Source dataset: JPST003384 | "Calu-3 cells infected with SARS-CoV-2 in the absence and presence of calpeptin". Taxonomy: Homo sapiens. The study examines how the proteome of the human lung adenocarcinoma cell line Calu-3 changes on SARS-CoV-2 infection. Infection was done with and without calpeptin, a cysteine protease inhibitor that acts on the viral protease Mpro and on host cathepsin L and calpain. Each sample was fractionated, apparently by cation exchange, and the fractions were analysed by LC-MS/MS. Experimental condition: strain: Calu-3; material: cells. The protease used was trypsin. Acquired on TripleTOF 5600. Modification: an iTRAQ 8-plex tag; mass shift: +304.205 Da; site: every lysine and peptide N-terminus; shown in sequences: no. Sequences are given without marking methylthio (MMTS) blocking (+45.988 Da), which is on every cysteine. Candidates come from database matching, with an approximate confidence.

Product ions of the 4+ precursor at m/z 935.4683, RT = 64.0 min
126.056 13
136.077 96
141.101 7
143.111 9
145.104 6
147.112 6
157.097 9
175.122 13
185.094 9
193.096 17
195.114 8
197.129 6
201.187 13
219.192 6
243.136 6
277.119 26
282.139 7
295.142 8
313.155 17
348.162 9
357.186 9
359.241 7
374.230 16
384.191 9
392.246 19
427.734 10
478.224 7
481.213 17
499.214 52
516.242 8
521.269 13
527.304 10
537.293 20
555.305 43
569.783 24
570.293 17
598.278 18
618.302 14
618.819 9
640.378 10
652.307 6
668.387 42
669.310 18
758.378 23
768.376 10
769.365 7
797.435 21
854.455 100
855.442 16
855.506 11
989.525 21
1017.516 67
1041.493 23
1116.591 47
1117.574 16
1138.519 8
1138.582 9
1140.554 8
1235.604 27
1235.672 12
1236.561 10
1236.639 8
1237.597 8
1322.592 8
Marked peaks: 175.122: y1+ +R, 359.241: y3+ +AL, 758.378: y6+ +LCH, 1041.493: y9+ +PAD, 569.783: y10++ +P, 1235.604: y11+ +P, 618.302: y11++, 392.246: b1+ +S, 555.305: b2+ +Y, 668.387: b3+ +I, 797.435: b4+ +E, 854.455: b5+ +G, 1017.516: b6+ +Y, 1116.591: b7+ +V, 537.293: b2-H2O+, 527.304: a2+, 989.525: a6+, 157.097: internal PS-CO, 185.094: internal PS, 195.114: internal PP, 197.129: internal VP, 243.136: internal IE, 277.119: internal FE, 499.214: internal PSQAD, 136.077: imm Y
Match: SYIEGYVPSQADVAVFEAVSSPPPADLCHALR (90%)
Modified residues: only the fixed ones; Chemical formula: C160[13C]7H256N41[15N]O51S2; Theoretical neutral mass: 3737.8376 Da; Stretches of unproven order: P8-S21, P24-D26, L27-H29, A30-L31